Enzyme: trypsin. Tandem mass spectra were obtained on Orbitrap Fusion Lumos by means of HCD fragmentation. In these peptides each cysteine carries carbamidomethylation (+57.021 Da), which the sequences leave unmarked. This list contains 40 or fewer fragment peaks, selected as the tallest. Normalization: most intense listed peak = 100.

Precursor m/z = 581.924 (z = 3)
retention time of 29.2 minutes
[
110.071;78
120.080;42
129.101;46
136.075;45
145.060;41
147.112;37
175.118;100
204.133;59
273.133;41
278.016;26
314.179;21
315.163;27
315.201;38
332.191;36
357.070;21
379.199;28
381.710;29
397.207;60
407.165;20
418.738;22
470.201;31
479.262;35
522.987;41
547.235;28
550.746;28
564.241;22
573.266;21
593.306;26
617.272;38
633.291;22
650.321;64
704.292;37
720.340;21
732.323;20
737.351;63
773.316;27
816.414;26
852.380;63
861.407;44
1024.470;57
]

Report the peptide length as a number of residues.
Its length is 17 residues.

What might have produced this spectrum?
- SGSTHFSSTDSGNFQGK | 99%

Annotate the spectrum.
110.071 H immonium, 120.080 F immonium, 129.101 y1-H2O, 145.060 b2, 147.112 y1, 204.133 y2, 314.179 y3-H2O, 315.163 y3-NH3, 332.191 y3, 470.201 b5, 479.262 y4, 564.241 y11^2+, 593.306 y5, 617.272 b6, 633.291 y6-NH3, 650.321 y6, 704.292 b7, 720.340 y7-NH3, 737.351 y7, 773.316 b8-H2O, 852.380 y8

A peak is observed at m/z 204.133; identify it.
The identity of the m/z 204.133 peak is y2: the last 2 residues (GK), charge 1+.

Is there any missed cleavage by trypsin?
The peptide contains none.